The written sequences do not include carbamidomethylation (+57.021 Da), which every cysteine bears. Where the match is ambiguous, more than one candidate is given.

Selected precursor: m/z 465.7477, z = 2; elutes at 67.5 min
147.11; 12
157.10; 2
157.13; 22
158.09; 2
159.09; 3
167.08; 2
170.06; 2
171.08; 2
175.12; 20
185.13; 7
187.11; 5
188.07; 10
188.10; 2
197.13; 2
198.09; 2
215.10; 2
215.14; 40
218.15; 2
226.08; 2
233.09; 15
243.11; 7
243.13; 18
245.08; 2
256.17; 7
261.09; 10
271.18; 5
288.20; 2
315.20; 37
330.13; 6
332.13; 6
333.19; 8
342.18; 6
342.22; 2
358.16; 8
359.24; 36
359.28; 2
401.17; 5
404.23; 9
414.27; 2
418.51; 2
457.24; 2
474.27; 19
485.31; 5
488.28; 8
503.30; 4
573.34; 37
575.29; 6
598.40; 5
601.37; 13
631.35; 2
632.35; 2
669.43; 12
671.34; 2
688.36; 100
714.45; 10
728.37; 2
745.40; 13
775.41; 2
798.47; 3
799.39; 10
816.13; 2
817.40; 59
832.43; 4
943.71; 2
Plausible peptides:
* IEDVDALR: 0.99
Elemental formula: C39H67N11O15; Calculated monoisotopic mass: 929.4818 Da; Precursor mass error: -1.0 ppm; Bonds covered: 7 of 7
Peak annotations:
m/z 157.13: internal AL-CO
m/z 158.09: y1-NH3
m/z 175.12: y1
m/z 185.13: internal AL
m/z 187.11: internal DV-CO
m/z 215.10: internal DV
m/z 215.14: a2
m/z 243.13: b2
m/z 245.08: internal ED
m/z 271.18: y2-NH3
m/z 288.20: y2
m/z 330.13: internal DVD
m/z 342.22: y3-NH3
m/z 358.16: b3
m/z 359.24: y3
m/z 401.17: internal DVDA
m/z 474.27: y4
m/z 573.34: y5
m/z 688.36: y6
m/z 799.39: y7-H2O
m/z 817.40: y7
Likely interfering peptide: MEALAVPAK, 2+, precursor 465.26. Ions: y1 147.11, y2 218.15, b2 261.09, y3 315.20, b3 332.13, y4 414.27, y5 485.31, y7 669.43, y8 798.47

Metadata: Conditions of this sample: organism: Bdellovibrio bacteriovorus; material: cells; extract: whole cell extract; method: Q Exactive, HCD, 120 min gradient. The digestion used trypsin. Fragmentation mode: HCD.